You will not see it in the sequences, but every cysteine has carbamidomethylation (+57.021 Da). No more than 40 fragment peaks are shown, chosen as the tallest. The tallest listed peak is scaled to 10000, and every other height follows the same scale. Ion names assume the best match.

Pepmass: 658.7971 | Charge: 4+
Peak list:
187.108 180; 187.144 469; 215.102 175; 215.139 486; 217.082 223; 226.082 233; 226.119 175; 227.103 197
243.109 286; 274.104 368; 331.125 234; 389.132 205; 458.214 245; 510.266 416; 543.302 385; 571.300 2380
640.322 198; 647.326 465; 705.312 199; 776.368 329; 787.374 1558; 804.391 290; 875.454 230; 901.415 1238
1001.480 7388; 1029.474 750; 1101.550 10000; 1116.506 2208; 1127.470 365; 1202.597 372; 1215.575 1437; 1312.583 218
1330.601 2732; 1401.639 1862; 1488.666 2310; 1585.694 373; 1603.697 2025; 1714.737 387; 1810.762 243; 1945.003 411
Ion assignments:
510.266: y4
647.326: y5 +H
776.368: y6 +E
1001.480: y8 +PQ
1116.506: y9 +D
1215.575: y10 +V
1330.601: y11 +D
1401.639: y12 +A
1488.666: y13 +S
1603.697: y14 +D
458.214: b3 +DRW
571.300: b4 +I
787.374: b6 +SE
901.415: b7 +N
1029.474: b8 +Q
1312.583: y11-H2O
1585.694: y14-H2O
1714.737: y15-NH3
640.322: b5-H2O
1127.470: b9-NH3
543.302: a4
187.108: int(DV-CO)
215.102: int(DV)
217.082: int(SE)
226.119: int(PQ)
243.109: int(NQ)
274.104: int(DSA)
331.125: int(SEN)
389.132: int(DSAD)
Proposed peptide: DRWISENQDSADVDPQEHSFTR
ID confidence: 0.98
Theoretical neutral mass: 2631.1586 Da | Precursor error: +0.3 ppm | Intensity explained: 70% | Bonds covered: 14 of 21 | From protein: Probable E3 ubiquitin-protein ligase HERC1 (HERC1, Q15751) | Residues: 1324-1345 | Protein's organism: Homo sapiens | Neutral mass: 2631.159 Da | Order taken from the database: D1-W3, S5-E6, P15-Q16, S19-R22

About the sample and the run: Material from Homo sapiens was analysed. Recorded for this sample: strain: HCT116; material: cells; treatment: DSP crosslinking; extract: immunoprecipitation, on-bead tryptic digest. Protease for the digest: trypsin. Data acquired on Q Exactive Plus. Multiply charged fragments may be listed at their singly charged m/z, since the data were charge-deconvoluted.